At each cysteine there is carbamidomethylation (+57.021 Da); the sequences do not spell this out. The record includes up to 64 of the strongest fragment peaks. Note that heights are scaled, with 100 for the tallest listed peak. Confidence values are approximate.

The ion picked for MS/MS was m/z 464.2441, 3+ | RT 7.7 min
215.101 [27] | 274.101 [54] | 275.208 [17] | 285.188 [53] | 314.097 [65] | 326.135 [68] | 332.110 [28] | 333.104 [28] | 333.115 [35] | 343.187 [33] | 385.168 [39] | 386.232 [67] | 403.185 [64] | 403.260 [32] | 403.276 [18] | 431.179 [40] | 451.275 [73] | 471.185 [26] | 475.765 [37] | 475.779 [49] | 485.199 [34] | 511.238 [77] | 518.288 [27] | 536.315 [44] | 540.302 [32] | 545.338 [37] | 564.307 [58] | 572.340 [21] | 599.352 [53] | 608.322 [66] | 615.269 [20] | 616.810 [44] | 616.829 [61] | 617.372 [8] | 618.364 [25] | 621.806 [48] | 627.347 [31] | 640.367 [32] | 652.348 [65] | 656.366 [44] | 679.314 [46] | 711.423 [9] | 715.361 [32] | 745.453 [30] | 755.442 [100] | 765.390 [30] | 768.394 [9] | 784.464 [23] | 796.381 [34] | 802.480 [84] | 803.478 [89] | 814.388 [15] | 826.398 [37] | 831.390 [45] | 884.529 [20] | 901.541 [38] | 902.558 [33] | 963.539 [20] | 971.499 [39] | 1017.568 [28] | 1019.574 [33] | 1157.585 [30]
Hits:
1. SADTDVGKVDQKK | 0.99
Mods: none; Molecular formula: C57H99N17O23; Theoretical neutral mass: 1389.7100 Da; Precursor error: +0.4 ppm; Backbone bonds with an ion: 10 of 12; Protein: Beta-barrel assembly machine subunit BamA (SAMN05444388_101222, A0A1M5G2H4); Species: Flavobacterium johnsoniae; Precursor neutral mass: 1389.710 Da; Order not fixed by the main ion series: T4-D5
Assignments:
y2: 275.208
y3: 403.260
y4: 518.288
y5: 617.372
y6: 745.453
y7: 802.480
y8: 901.541
y8 2+: 451.275
y11 2+: 616.829
y12 2+: 652.348
b3: 274.101
y3-NH3: 386.232
y5-H2O: 599.352
y7-H2O: 784.464
y8-NH3: 884.529
y11-NH3 2+: 608.322
internal-DTD-H2O: 314.097
internal-DTD: 332.110

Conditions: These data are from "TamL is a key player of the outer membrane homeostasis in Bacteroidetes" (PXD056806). The sample was obtained from Flavobacterium johnsoniae. Peptides were produced with trypsin as the protease. Source instrument: timsTOF Pro.